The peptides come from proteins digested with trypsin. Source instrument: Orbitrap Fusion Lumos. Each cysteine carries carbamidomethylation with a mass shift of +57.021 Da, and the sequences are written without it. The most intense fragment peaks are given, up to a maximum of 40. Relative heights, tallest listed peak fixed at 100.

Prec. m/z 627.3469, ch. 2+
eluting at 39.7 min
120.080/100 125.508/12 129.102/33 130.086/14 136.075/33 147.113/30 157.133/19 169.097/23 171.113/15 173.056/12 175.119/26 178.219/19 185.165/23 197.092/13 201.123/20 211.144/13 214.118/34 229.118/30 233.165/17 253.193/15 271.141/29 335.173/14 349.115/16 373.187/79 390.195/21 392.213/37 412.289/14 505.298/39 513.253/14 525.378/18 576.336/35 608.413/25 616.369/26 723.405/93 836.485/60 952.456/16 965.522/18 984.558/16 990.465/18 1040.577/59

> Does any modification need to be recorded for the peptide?
No, there is none to report.

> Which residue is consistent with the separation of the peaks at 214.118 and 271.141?
Here the gap is 57.023, a match for glycine (G) with its residue mass of 57.021.

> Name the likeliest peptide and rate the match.
VNGFIFALSASK
Probability correct: 99%

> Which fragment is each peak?
147.11 y1; 392.21 y4; 505.30 y5; 576.34 y6; 723.41 y7; 836.49 y8; 1040.58 y10; 214.12 b2; 271.14 b3; 129.10 y1-18; 130.09 y1-17; 197.09 b2-17; 201.12 internal LS; 120.08 imm(F)

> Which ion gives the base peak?
Ion: imm(F). m/z: 120.080. Corresponds to the immonium ion of phenylalanine.

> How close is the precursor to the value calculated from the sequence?
A theoretical m/z of 627.3481 puts the error at -1.9 ppm.

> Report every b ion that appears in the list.
b2 and b3.

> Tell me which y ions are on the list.
y1, y4, y5, y6, y7, y8 and y10.